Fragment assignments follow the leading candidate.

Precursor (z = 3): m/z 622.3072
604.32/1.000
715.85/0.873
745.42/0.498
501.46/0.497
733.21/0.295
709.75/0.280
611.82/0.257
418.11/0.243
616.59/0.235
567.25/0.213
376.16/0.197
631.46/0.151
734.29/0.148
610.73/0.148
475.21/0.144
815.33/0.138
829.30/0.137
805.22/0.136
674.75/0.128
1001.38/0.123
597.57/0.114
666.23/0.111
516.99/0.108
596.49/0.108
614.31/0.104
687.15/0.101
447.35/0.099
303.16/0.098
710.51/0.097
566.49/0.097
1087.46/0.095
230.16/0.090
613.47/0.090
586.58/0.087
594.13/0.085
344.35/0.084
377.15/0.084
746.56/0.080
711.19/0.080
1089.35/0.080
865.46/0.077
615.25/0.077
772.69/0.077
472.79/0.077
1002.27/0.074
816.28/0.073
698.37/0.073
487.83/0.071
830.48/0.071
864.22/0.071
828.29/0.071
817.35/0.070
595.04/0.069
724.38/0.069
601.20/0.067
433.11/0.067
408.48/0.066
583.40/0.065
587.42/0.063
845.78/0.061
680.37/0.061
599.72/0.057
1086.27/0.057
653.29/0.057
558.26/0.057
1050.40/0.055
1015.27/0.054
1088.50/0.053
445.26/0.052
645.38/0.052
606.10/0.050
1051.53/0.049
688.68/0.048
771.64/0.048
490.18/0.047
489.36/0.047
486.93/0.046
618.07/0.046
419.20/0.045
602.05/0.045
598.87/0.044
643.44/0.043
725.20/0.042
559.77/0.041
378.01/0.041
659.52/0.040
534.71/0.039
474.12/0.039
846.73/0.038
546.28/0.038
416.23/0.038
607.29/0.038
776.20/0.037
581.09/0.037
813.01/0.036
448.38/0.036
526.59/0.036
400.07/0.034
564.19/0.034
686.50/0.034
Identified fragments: 303.16 [y2], 418.11 [y3], 604.32 [y5], 733.21 [y6], 864.22 [y7], 1050.40 [y8], 558.26 [b3], 687.15 [b4], 815.33 [b5], 1001.38 [b6], 501.46 [b6 2+], 567.25 [b7 2+], 631.46 [b8 2+], 674.75 [b9 2+], 400.07 [y3-H2O], 715.85 [b10-H2O 2+ or b10-NH3 2+], 616.59 [prec-H2O 3+], 419.20 [y3 M+1], 734.29 [y6 M+1], 816.28 [b5 M+1], 1002.27 [b6 M+1]
Top hit: [TMT6plex]-SQLEQWMESVDQR, near certain
Modified residues: a TMT 6/10/11-plex tag on the N-terminus
Chemical formula: C76[13C]4H126N21[15N]O27S
Calculated monoisotopic mass: 1863.8988 Da
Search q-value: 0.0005
Protein's organism: Mus musculus
Order not shown by the fragments: S1-L3, Q12-R13

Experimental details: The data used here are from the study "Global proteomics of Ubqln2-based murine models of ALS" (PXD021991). Species in the dataset: Homo sapiens and Mus musculus. Urea lysis, reduction/alkylation, methanol-chloroform precipitation, LysC/trypsin digestion, TMT10-plex labelling, basic-pH reversed-phase fractionation (12 fractions), nanoLC C18 with SPS-MS3 on an Orbitrap Fusion. Sample details: material: hippocampus; tmt channels: Ubqln2 knockout and wild type littermates mixed; method: TMT10-plex SPS-MS3, Orbitrap Fusion; fraction: 4. Cleaved with trypsin. Peptide fragmentation: CID. The fragment scans are low resolution (about ±0.5 m/z).